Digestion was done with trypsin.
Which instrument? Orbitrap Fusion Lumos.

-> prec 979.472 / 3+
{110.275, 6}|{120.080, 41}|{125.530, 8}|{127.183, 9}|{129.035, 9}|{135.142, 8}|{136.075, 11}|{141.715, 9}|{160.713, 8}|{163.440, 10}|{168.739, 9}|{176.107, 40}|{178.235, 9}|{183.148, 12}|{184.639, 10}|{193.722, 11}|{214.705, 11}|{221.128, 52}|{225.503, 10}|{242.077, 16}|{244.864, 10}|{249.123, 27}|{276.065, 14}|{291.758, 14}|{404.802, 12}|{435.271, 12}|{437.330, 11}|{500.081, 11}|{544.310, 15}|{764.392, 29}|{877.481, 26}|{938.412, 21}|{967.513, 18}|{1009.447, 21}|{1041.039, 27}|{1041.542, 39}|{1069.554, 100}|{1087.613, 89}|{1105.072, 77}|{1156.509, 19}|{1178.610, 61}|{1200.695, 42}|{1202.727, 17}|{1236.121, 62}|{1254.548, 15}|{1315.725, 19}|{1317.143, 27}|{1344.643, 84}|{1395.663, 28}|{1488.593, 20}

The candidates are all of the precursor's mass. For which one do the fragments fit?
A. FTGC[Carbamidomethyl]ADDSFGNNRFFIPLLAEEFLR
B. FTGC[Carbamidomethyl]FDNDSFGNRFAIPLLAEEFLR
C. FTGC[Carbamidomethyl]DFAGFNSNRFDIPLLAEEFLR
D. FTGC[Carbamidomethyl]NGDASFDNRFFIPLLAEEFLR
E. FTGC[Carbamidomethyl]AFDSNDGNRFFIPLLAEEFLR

C, namely FTGC[Carbamidomethyl]DFAGFNSNRFDIPLLAEEFLR.

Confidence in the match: 99%
What each peak is:
* 120.080 = Imm-F
* 221.128 = a2+
* 249.123 = b2+
* 276.065 = int(C[Carbamidomethyl]D)
* 435.271 = y3+
* 544.310 = y9++
* 764.392 = y6+
* 877.481 = y7+
* 967.513 = y16++
* 1041.039 = y17++
* 1041.542 = y17++ 13C
* 1069.554 = y18++
* 1087.613 = y9+
* 1105.072 = y19++
* 1178.610 = y20++
* 1200.695 = y10+
* 1236.121 = y21++
* 1315.725 = y11+
* 1344.643 = y23++